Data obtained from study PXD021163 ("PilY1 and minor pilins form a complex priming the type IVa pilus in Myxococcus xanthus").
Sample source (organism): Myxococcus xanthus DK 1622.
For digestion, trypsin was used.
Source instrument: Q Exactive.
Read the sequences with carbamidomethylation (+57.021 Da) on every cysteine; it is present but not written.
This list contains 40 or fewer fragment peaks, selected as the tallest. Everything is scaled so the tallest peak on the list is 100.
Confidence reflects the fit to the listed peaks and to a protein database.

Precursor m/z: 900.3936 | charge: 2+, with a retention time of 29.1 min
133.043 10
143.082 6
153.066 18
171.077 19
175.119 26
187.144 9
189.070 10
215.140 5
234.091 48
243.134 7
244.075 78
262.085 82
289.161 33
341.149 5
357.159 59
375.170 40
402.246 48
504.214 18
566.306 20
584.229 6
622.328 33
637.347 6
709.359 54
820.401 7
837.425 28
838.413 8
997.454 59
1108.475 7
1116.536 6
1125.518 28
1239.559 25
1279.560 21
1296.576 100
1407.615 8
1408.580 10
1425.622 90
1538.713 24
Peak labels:
| m/z | ion |
|---|---|
| 1296.576 | y11 |
| 1425.622 | y12 |
| 262.085 | b2 |
| 244.075 | b2-H2O |
| 357.159 | b3-H2O |
| 997.454 | y8 |
| 709.359 | y6 |
| 234.091 | a2 |
| 402.246 | y3 |
| 375.170 | b3 |
| 289.161 | y2 |
| 622.328 | y5 |
| 837.425 | y7 |
| 1125.518 | y9 |
| 175.119 | y1 |
| 1239.559 | y10 |
| 1538.713 | y13 |
| 1279.560 | y11-NH3 |
| 504.214 | b4 |
| 133.043 | a1 |
| 1408.580 | y12-NH3 |
| 187.144 | int. TI-CO |
| 1407.615 | y12-H2O |
| 243.134 | int. IE |
| 820.401 | y7-NH3 |
| 1108.475 | y9-NH3 |
| 215.140 | int. TI |
Proposed peptide: CTIEGNQCQSGYLNR - 99%
Precursor mass error: -0.0 ppm
Cleavages seen: 12 of 14
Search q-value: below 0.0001
Protein match: Adventurous gliding motility protein CglB (cglB, Q1D7V5)
Species: Myxococcus xanthus
Residues whose order the peaks leave open: C1-T2, G11-Y12